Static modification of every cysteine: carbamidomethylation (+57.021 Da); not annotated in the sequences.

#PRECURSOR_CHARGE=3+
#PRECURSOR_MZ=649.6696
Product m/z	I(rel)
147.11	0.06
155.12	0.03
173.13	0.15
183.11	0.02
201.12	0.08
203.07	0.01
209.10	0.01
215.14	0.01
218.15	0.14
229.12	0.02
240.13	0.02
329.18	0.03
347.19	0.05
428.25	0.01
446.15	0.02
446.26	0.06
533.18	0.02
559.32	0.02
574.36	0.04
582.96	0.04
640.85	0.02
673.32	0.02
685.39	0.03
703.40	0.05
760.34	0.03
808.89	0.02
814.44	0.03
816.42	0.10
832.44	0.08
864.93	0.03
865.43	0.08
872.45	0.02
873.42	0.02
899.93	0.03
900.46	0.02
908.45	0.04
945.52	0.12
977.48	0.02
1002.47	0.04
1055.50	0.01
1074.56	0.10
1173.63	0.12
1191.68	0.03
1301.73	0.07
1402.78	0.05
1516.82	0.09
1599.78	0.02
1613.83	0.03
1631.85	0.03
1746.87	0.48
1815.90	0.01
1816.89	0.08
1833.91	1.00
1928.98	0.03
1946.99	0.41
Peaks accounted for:
147.11: y1 +K
218.15: y2 +A
347.19: y3 +E
446.26: y4 +V
574.36: y5 +K
703.40: y6 +E
832.44: y7 +E
945.52: y8 +L
1074.56: y9 +E
1173.63: y10 +V
1301.73: y11 +K
1402.78: y12 +T
1516.82: y13 +N
1631.85: y14 +D
816.42: y14++
1746.87: y15 +D
582.96: y15+++
1833.91: y16 +S
201.12: b2 +LS
873.42: b8
1002.47: b9 +E
865.43: b15++
329.18: y3-H2O
428.25: y4-H2O
685.39: y6-H2O
1613.83: y14-H2O
864.93: y15-H2O++
1815.90: y16-H2O
1816.89: y16-NH3
908.45: y16-H2O++
183.11: b2-H2O
173.13: a2
1946.99: p
203.07: int SD
229.12: int VE
446.15: int DDNT
First choice: LSDDNTKVELEEKVEAK
Estimated probability: 99%
Other candidates: n/a
Modified residues: none | Calculated mass: 1945.9844 Da | Precursor error: +1.3 ppm | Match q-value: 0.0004 | From protein: ADF-H domain-containing protein (NEMVEDRAFT_v1g236760, A7RYS8) | Precursor neutral mass: 1945.987 Da | Order not shown by the fragments: none

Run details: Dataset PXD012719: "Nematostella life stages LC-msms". The sample comes from Nematostella vectensis. The peptides come from proteins digested with trypsin. Measured on Q Exactive. Multiply charged fragments may be listed at their singly charged m/z, since the data were charge-deconvoluted.